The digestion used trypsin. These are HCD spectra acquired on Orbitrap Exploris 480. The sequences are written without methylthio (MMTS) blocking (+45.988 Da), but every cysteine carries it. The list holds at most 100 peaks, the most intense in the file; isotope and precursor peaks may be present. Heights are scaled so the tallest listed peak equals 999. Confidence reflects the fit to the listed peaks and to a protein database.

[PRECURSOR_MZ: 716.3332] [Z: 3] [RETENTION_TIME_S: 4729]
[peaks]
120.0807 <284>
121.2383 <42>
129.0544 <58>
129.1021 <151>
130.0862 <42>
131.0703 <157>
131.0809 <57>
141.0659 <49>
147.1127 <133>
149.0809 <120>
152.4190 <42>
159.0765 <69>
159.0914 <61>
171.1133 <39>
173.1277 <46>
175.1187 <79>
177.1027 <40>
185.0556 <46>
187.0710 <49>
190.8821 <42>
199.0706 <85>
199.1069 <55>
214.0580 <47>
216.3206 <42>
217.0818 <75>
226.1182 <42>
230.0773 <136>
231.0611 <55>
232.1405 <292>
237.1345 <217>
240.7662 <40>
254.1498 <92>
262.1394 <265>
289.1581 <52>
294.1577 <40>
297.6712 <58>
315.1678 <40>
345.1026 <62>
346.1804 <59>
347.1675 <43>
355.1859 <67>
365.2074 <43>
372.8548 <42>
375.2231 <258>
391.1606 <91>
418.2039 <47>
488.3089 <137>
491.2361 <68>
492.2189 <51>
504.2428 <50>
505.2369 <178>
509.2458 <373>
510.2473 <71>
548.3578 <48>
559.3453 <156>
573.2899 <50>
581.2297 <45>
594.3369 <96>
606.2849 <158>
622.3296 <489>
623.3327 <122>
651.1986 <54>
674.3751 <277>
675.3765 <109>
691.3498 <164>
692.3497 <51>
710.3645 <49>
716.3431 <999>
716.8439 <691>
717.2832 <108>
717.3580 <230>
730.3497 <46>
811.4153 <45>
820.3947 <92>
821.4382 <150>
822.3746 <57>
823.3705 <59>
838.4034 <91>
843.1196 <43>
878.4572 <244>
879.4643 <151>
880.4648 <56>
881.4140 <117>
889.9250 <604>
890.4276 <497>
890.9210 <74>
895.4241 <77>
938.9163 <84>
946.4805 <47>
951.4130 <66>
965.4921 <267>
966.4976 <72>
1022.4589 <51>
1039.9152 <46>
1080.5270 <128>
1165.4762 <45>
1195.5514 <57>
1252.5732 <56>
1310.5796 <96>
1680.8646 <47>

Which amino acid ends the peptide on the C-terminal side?
K = lysine.

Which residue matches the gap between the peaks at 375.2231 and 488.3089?
The step is 113.0858; leucine or isoleucine (L/I) has residue mass 113.0841 and matches it.

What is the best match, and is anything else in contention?
VHGTNISEGGDDSGFDALLDK - 99%

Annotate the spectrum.
Imm-F: 120.0807
y1-18: 129.1021
y1-17: 130.0862
int. GT-28: 131.0809
int. GT-18: 141.0659
y1: 147.1127
int. GT: 159.0765
int. EG: 187.0710
int. SE-18: 199.0706
int. SE: 217.0818
int. GGD: 230.0773
int. DD: 231.0611
b2: 237.1345
y2: 262.1394
b3: 294.1577
int. NIS: 315.1678
int. GGDD: 345.1026
b7-18(2+): 346.1804
b7(2+): 355.1859
y3: 375.2231
int. GFDA: 391.1606
y4: 488.3089
b5-18: 491.2361
b5-17: 492.2189
b5: 509.2458
b5 isotope: 510.2473
y5: 559.3453
a6: 594.3369
b6: 622.3296
b6 isotope: 623.3327
y6: 674.3751
y6 isotope: 675.3765
b7-18: 691.3498
b7-18 isotope: 692.3497
b8-18: 820.3947
y7: 821.4382
b8: 838.4034
y8: 878.4572
y8 isotope: 879.4643
y8 2nd isotope: 880.4648
b9: 895.4241
y9: 965.4921
y9 isotope: 966.4976
y10: 1080.5270
b12-17: 1165.4762
y11: 1195.5514
y12: 1252.5732

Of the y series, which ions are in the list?
y1, y2, y3, y4, y5, y6, y7, y8, y9, y10, y11 and y12.

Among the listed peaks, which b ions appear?
b2, b3, b5, b6, b7, b8 and b9.